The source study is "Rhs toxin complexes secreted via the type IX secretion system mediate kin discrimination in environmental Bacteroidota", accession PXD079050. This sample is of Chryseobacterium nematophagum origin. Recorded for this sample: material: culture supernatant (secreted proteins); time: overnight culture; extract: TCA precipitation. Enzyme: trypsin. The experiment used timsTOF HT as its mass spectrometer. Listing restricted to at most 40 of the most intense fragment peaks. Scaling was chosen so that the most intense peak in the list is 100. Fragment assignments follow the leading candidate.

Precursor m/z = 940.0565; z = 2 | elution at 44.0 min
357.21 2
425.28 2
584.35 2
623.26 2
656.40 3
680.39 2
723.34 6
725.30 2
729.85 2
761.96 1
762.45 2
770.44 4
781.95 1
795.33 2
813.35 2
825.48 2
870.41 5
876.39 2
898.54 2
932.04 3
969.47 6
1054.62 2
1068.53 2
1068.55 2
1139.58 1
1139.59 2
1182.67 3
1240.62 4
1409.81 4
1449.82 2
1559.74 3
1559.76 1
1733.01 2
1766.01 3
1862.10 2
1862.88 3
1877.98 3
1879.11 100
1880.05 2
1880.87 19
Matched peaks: b(4) 357.21 | b(6) 584.35 | y(6) 656.40 | b(7)-NH3 680.39 | y(14)++ 761.96 | y(14)++ isotope 762.45 | y(7) 770.44 | b(15)++ 781.95 | b(8) 825.48 | y(8) 898.54 | y(10) 1054.62 | y(11) 1182.67 | y(13) 1409.81 | b(17) 1733.01 | y(17) 1766.01 | precursor 1879.11
Rank 1: LSGVINIQGVKNPIEVAK [99%]
PTMs: none
Explained intensity: 63%
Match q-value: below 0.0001
Neutral mass: 1878.098 Da
Likely also present: ASYTSMTAVVFSDDMKK (2+, m/z 940.94): y(6) 723.34 | b(8) 813.35 | y(7) 870.41 | y(8) 969.47 | y(10) 1139.58 | y(11) 1240.62 | y(14) 1559.74